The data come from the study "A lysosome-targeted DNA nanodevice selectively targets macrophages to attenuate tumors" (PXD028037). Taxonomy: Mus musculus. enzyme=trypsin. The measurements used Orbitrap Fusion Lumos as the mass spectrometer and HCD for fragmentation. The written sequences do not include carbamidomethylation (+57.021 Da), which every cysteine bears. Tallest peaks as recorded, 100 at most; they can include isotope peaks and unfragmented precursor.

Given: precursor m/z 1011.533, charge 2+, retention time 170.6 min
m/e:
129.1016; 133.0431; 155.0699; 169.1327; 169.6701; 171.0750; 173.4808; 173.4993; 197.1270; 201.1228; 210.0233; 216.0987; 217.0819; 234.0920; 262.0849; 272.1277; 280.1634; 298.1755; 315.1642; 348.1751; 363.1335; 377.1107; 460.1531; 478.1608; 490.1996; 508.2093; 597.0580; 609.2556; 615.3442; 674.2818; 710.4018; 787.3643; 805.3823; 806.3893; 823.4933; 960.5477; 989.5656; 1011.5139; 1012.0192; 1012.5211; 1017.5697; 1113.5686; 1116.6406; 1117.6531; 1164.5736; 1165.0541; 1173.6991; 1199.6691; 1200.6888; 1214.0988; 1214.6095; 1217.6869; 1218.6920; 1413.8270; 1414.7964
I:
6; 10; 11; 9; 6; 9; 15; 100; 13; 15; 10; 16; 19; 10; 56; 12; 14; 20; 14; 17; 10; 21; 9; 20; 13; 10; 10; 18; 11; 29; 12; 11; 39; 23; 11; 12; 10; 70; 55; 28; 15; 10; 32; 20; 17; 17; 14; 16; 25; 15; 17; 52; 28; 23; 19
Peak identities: 348.1751 y3 +TDL, 508.2093 y4 +C, 609.2556 y5 +T, 805.3823 y7 +PV, 710.4018 b7, 823.4933 b8 +I, 960.5477 b9 +H, 1017.5697 b10 +G, 1116.6406 b11 +V, 1217.6869 b12 +T, 1413.8270 b14 +PV, 490.1996 y4-H2O, 787.3643 y7-H2O, 1199.6691 b12-H2O, 201.1228 a2, 280.1634 internal-VTP-H2O, 298.1755 internal-VTP, 363.1335 internal-TCT, 377.1107 internal-CTD, 478.1608 internal-TCTD, 674.2818 internal-PVTCTD, 133.0431 imm(C(cam)), 806.3893 y7 M+1, 1117.6531 b11 M+1, 1218.6920 b12 M+1
Peptide candidates: {"DLGPTLLIHGVTPVTCTDL": "confident"}
Monoisotopic mass: 2021.0503 Da; Share of listed intensity explained: 44%; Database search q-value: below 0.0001; Protein's organism: Mus musculus; Measured neutral mass: 2021.051 Da; Order not fixed by the main ion series: D1-L7, P13-V14, T17-L19